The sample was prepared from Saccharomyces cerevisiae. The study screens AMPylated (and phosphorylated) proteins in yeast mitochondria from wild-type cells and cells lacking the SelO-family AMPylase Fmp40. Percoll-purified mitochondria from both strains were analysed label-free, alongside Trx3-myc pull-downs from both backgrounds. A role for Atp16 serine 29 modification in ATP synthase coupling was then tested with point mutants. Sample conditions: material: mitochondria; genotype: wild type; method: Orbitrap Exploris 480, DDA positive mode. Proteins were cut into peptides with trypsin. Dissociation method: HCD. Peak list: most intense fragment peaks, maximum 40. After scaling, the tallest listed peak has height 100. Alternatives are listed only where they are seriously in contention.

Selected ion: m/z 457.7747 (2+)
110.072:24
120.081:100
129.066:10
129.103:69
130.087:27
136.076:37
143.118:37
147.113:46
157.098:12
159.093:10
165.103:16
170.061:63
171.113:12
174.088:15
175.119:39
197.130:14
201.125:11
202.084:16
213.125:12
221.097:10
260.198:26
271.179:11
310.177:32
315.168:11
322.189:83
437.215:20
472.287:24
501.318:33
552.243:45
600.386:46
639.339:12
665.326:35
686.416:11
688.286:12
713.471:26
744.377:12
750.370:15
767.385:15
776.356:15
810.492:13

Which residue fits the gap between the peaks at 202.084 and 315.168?
gap=113.084; residue=leucine or isoleucine (L/I); residue mass=113.084

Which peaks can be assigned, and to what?
* 174.09 = a2
* 175.12 = y1
* 202.08 = b2
* 315.17 = b3
* 501.32 = y4
* 600.39 = y5
* 713.47 = y6

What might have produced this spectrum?
NSLVQVVR [98%]

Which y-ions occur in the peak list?
y1, y4, y5 and y6.

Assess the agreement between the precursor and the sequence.
+0.4 ppm, based on a calculated m/z of 457.7745.